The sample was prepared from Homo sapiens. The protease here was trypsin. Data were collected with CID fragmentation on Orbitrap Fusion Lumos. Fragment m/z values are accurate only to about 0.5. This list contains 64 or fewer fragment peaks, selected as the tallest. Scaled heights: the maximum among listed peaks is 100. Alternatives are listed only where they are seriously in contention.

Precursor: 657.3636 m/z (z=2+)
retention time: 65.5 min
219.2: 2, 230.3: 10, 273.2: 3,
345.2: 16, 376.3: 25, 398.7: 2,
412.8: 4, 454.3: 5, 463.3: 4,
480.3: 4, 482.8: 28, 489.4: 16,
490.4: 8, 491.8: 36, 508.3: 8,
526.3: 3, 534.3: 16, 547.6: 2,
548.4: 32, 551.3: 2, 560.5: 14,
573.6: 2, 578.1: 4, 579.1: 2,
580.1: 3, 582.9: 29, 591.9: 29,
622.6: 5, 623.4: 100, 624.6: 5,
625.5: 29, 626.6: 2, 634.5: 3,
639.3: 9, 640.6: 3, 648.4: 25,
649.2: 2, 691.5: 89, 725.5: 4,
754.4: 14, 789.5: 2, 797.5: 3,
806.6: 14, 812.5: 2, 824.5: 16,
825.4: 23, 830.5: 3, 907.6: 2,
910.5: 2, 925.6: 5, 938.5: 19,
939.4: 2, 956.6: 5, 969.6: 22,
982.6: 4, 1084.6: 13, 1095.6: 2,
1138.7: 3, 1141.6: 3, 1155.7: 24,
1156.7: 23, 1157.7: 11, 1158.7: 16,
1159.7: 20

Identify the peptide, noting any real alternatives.
[TMT6plex]-DYDMALK[TMT6plex]
Certainty: firm

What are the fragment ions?
| m/z | ion |
|---|---|
| 345.2 | b1 |
| 376.3 | y1 |
| 480.3 | a2 |
| 489.4 | y2 |
| 508.3 | b2 |
| 560.5 | y3 |
| 623.4 | b3 |
| 648.4 | p-H2O++ |
| 691.5 | y4 |
| 754.4 | b4 |
| 789.5 | y5-NH3 |
| 797.5 | a5 |
| 806.6 | y5 |
| 825.4 | b5 |
| 910.5 | a6 |
| 938.5 | b6 |
| 939.4 | b6 iso1 |
| 969.6 | y6 |

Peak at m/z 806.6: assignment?
The m/z 806.6 peak is y5, meaning the last 5 residues (DMALK), charge 1+.

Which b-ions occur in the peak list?
b1, b2, b3, b4, b5 and b6.

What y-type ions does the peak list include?
y1, y2, y3, y4, y5 and y6.